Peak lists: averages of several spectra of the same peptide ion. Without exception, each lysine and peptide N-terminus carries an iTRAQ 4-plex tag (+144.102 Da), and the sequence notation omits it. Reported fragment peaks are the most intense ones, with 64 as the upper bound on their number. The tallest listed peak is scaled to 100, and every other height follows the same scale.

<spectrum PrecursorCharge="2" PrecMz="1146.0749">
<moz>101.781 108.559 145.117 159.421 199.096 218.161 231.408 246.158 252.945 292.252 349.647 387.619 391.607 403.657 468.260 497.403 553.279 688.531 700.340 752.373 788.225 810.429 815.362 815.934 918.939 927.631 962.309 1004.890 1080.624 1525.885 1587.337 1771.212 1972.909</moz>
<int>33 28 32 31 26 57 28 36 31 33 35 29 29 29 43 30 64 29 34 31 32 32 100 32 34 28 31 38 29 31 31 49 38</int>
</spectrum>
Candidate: TSYGFDVLLSSTSGPAFNAGR
Posterior probability: 60%
Marked peaks: 218.161 [a(1)] | 246.158 [b(1)] | 468.260 [a(3)] | 553.279 [b(4)] | 700.340 [b(5)] | 815.362 [b(6)]

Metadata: The sample analysed here came from Arabidopsis thaliana. Which fragmentation method? HCD.